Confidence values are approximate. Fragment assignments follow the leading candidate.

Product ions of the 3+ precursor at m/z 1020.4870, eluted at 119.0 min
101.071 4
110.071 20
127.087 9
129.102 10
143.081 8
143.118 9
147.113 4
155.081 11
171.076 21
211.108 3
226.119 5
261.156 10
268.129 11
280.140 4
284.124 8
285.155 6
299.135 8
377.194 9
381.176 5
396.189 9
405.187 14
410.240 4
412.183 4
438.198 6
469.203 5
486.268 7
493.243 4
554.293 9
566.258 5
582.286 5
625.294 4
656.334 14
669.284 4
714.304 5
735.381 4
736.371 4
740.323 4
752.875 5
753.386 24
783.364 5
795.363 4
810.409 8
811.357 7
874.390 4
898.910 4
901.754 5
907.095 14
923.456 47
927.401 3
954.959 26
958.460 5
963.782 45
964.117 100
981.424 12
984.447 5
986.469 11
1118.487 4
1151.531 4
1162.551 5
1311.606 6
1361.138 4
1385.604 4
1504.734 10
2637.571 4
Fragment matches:
* 101.071 = immonium Q
* 110.071 = immonium H
* 129.102 = y1-H2O
* 143.118 = a2
* 147.113 = y1
* 261.156 = y3
* 268.129 = int. P(ox)GP
* 284.124 = int. PGE
* 299.135 = int. P(ox)GQ
* 377.194 = y8^2
* 381.176 = int. P(ox)GPP(ox)
* 396.189 = int. PP(ox)GQ
* 405.187 = int. PP(ox)GH
* 412.183 = int. PGEQ
* 438.198 = int. P(ox)GPP(ox)G
* 469.203 = int. PGEQG
* 486.268 = y5
* 493.243 = int. PP(ox)GPQ
* 566.258 = int. P(ox)GPP(ox)GQ
* 582.286 = int. PGEQGI
* 656.334 = y7
* 736.371 = b8
* 752.875 = y16^2
* 753.386 = y8
* 810.409 = y9
* 923.456 = y10
* 954.959 = y20^2
* 963.782 = y31^3
* 964.117 = y31^3 iso1
* 1151.531 = b13
* 1162.551 = y25^2
* 1311.606 = y28^2
* 1504.734 = y16
Top hit: GLP(ox)GPP(ox)GQSGEAAPP(ox)GHPGEQGIP(ox)GPP(ox)GPQGGK
Estimated probability: 35%
Other possibilities: anything else (65%)

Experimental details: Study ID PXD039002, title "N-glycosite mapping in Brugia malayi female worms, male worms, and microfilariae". In terms of species, the sample is from Brugia malayi. Recorded for this sample: material: whole worms; time: adult male; treatment: PNGase F deglycosylation in 18O water; extract: total tryptic peptides (no enrichment). enzyme=trypsin. Instrument for these spectra: Q Exactive.